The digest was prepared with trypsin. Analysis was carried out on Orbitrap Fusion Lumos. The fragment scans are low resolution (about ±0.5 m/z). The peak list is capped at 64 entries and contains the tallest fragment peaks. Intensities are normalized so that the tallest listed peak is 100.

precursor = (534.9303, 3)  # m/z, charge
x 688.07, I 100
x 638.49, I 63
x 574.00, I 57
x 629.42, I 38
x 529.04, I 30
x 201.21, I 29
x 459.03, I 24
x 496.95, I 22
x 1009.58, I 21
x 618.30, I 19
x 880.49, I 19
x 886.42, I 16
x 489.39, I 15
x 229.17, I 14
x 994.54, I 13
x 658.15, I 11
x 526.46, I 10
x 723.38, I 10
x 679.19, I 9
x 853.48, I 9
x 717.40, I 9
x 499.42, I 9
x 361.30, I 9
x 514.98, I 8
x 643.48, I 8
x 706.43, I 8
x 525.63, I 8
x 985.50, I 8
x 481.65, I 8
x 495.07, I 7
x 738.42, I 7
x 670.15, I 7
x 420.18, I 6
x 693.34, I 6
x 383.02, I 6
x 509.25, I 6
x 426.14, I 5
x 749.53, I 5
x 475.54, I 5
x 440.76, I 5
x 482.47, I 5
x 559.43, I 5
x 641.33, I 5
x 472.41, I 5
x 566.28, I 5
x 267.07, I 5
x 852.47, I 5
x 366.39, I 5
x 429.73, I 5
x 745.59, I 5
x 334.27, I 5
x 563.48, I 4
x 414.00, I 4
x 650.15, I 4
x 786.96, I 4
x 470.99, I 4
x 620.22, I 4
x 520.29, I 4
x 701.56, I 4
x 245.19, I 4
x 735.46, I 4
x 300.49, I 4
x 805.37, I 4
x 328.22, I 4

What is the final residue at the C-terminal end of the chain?
Arginine (R)

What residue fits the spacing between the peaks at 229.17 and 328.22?
With a residue mass of 99.07, valine (V) matches the gap of 99.05.

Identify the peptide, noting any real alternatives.
DLVEHEYVEKEGR
Confidence: near certain, 99%
Close rivals: none close

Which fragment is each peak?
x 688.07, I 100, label y11++
x 638.49, I 63, label y10++
x 574.00, I 57, label y9++
x 629.42, I 38, label y10-H2O++
x 529.04, I 30, label parent-H2O+++
x 201.21, I 29, label a2
x 459.03, I 24, label y11+++
x 496.95, I 22, label y12+++ or y8-NH3++
x 1009.58, I 21, label y8
x 618.30, I 19, label y5
x 880.49, I 19, label y7
x 886.42, I 16, label b7
x 489.39, I 15, label y4
x 229.17, I 14, label b2
x 994.54, I 13, label ?
x 658.15, I 11, label ?
x 526.46, I 10, label ?
x 723.38, I 10, label b6
x 679.19, I 9, label ?
x 853.48, I 9, label ?
x 717.40, I 9, label y6
x 499.42, I 9, label ?
x 361.30, I 9, label y3
x 514.98, I 8, label ?
x 643.48, I 8, label ?
x 706.43, I 8, label ?
x 525.63, I 8, label ?
x 985.50, I 8, label b8
x 481.65, I 8, label ?
x 495.07, I 7, label ?
x 738.42, I 7, label ?
x 670.15, I 7, label ?
x 420.18, I 6, label ?
x 693.34, I 6, label ?
x 383.02, I 6, label ?
x 509.25, I 6, label ?
x 426.14, I 5, label ?
x 749.53, I 5, label ?
x 475.54, I 5, label ?
x 440.76, I 5, label y7++
x 482.47, I 5, label ?
x 559.43, I 5, label ?
x 641.33, I 5, label ?
x 472.41, I 5, label ?
x 566.28, I 5, label ?
x 267.07, I 5, label ?
x 852.47, I 5, label ?
x 366.39, I 5, label ?
x 429.73, I 5, label ?
x 745.59, I 5, label ?
x 334.27, I 5, label ?
x 563.48, I 4, label ?
x 414.00, I 4, label ?
x 650.15, I 4, label ?
x 786.96, I 4, label ?
x 470.99, I 4, label ?
x 620.22, I 4, label ?
x 520.29, I 4, label ?
x 701.56, I 4, label ?
x 245.19, I 4, label y4++
x 735.46, I 4, label ?
x 300.49, I 4, label ?
x 805.37, I 4, label ?
x 328.22, I 4, label b3

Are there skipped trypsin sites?
The peptide has 1, after K10.

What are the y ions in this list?
y3, y4, y5, y6, y7, y8, y9, y10 and y11.

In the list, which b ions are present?
b2, b3, b6, b7 and b8.

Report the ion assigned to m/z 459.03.
The ion at m/z 459.03 is y11+++, corresponding to the last 11 residues (VEHEYVEKEGR), charge 3+.